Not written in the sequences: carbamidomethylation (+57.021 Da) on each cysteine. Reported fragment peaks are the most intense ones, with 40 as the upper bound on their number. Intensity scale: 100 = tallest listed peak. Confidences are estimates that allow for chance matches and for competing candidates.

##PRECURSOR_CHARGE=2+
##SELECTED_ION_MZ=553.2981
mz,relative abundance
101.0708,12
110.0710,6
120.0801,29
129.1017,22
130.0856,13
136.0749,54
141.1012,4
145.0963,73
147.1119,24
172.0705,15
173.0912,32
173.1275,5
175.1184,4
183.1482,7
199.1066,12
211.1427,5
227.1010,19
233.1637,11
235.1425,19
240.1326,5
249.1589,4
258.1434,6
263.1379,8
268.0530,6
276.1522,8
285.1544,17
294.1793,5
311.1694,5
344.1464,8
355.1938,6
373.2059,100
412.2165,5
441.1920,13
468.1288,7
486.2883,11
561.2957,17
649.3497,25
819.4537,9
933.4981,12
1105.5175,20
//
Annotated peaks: 129.1017 y1-H2O, 130.0856 y1-NH3, 136.0749 imm. Y, 145.0963 a2, 147.1119 y1, 172.0705 int NG, 173.0912 b2, 183.1482 int LP-CO, 199.1066 int PE-CO, 211.1427 int LP, 227.1010 int PE, 258.1434 y2-H2O, 276.1522 y2, 285.1544 int NGI, 355.1938 y3-H2O, 373.2059 y3, 486.2883 y4, 649.3497 y5, 819.4537 y7, 933.4981 y8
Match: TANGIYLPEK
Assignment confidence: secure
Not ruled out: none in contention
Mods: none
Elemental formula: C50H80N12O16
Intensity explained: 71%
Bond coverage: 7 of 9
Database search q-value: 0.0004
Protein match: Hsp10 protein (DASC09_005420, A0AAV5QEZ1)
Observed mass: 1104.582 Da
Stretches of unproven order: T1-A2, G4-I5

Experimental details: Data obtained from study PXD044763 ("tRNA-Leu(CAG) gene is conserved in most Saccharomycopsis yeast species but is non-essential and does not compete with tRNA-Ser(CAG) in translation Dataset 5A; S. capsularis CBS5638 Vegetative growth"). The biological source of the sample is Saccharomycopsis capsularis. The protease used was trypsin. These spectra were measured on Q Exactive. Processing: isotope clusters collapsed and converted to charge 1; other peaks left as measured.